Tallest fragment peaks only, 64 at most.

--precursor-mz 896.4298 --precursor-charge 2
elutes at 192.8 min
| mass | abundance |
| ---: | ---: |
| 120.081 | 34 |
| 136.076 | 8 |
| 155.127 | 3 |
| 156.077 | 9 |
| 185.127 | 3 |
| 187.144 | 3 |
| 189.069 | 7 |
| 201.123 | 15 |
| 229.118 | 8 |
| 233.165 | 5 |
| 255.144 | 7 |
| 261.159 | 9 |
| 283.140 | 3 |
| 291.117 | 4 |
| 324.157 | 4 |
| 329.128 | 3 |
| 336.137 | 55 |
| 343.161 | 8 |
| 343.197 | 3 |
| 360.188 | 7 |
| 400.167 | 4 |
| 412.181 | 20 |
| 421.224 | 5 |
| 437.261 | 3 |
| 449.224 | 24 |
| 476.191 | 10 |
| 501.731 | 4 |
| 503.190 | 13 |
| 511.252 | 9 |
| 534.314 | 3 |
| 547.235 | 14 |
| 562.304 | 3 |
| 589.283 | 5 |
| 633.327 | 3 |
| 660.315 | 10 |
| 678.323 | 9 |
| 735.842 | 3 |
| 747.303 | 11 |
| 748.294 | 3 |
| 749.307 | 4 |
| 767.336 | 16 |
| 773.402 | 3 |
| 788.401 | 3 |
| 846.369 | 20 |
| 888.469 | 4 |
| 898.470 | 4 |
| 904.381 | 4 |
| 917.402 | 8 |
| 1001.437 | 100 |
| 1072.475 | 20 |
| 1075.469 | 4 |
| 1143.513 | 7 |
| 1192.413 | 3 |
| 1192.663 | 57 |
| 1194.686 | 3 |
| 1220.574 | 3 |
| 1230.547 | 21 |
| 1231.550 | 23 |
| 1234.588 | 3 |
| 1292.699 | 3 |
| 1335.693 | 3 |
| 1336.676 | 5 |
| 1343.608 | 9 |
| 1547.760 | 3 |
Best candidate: GMFLISAAPPEMYEVH (very high, 99%)
Formula: C82H122N18O23S2 | Precursor mass error: +4.4 ppm | Intensity explained: 57% | Backbone bonds with an ion: 10 of 15 | Protein match: Rho guanine nucleotide exchange factor 2 (ARHGEF2, Q92974) | Protein's organism: Homo sapiens | Neutral mass: 1790.845 Da | Stretches of unproven order: G1-M2, P10-E14
Fragment ions:
156.08,y(1)
255.14,y(2)
904.38,y(7)
1001.44,y(8)
1072.48,y(9)
1143.51,y(10)
1230.55,y(11)
189.07,b(2)
336.14,b(3)
449.22,b(4)
562.30,b(5)
888.47,b(9)
773.40,b(8)-18
421.22,a(4)
534.31,a(5)
201.12,internal-IS
229.12,internal-EV
233.17,internal-FL-28
261.16,internal-FL
324.16,internal-PPE
343.20,internal-ISAA
747.30,internal-PPEMYE
120.08,imm(F)
136.08,imm(Y)
1231.55,y(11) isotope

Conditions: The analysed material came from Homo sapiens. Experimental condition: material: breast tumour tissue (FFPE) spiked with super-SILAC mix. Precursors were fragmented using HCD.